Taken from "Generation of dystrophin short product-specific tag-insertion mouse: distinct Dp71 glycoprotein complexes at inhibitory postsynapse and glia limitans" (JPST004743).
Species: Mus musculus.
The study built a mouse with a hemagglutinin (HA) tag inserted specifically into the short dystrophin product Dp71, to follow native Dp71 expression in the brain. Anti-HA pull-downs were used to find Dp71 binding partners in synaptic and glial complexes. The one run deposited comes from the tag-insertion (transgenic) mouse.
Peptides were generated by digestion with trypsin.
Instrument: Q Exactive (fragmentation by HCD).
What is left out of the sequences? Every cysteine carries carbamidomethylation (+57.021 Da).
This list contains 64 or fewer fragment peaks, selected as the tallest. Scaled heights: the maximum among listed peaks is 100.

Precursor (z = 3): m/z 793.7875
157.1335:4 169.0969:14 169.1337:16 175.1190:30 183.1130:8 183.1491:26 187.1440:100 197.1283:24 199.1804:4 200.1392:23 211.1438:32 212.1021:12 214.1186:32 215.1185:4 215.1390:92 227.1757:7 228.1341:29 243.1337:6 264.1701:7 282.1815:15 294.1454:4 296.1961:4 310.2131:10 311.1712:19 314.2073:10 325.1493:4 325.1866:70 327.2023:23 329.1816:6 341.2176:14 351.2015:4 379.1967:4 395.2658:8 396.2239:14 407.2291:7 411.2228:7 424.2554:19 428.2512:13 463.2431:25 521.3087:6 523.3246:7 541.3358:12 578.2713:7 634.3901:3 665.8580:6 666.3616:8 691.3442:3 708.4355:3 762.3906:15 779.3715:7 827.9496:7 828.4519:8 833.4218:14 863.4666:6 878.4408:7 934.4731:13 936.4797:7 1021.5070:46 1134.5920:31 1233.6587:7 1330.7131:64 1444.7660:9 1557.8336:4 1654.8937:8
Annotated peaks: y1+ (175.1190) | y3+ (463.2431) | y4+ (578.2713) | y6+ (762.3906) | y7+ (833.4218) | y8+ (934.4731) | y9+ (1021.5070) | y10+ (1134.5920) | y11+ (1233.6587) | y12+ (1330.7131) | y12++ (665.8580) | y13+ (1444.7660) | y14+ (1557.8336) | y15+ (1654.8937) | y15++ (827.9496) | y16++ (863.4666) | b2+ (215.1390) | b3+ (314.2073) | b4+ (428.2512) | b5+ (541.3358) | b2-H2O+ (197.1283) | b3-H2O+ (296.1961) | b4-NH3+ (411.2228) | b5-H2O+ (523.3246) | b7-NH3+ (708.4355) | a2+ (187.1440) | internal AP (169.0969) | internal PL-CO (183.1491) | internal LL-CO (199.1804) | internal NL-CO (200.1392) | internal PL (211.1438) | internal NP (212.1021) | internal VN (214.1186) | internal LL (227.1757) | internal NL (228.1341) | internal LAP (282.1815) | internal PVL (310.2131) | internal NPV (311.1712) | internal PLN (325.1866) | internal LVN (327.2023) | internal NLL (341.2176) | internal LLAP (395.2658) | internal APLN (396.2239) | internal LNPV (424.2554) | internal PLNPV (521.3087) | internal PLNPVL (634.3901) | y12++ isotope (666.3616) | y15++ isotope (828.4519)
Suggested sequence: TLVNLLAPLNPVLSTAALDCKR, 99%
Mods: only the fixed ones | Elemental formula: C105H183N29O31S | Explained intensity: 91% | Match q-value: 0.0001 | Taxon: Mus musculus | Precursor neutral mass: 2378.341 Da | Residues the ladder does not order: T1-L2, A17-L18, C20-K21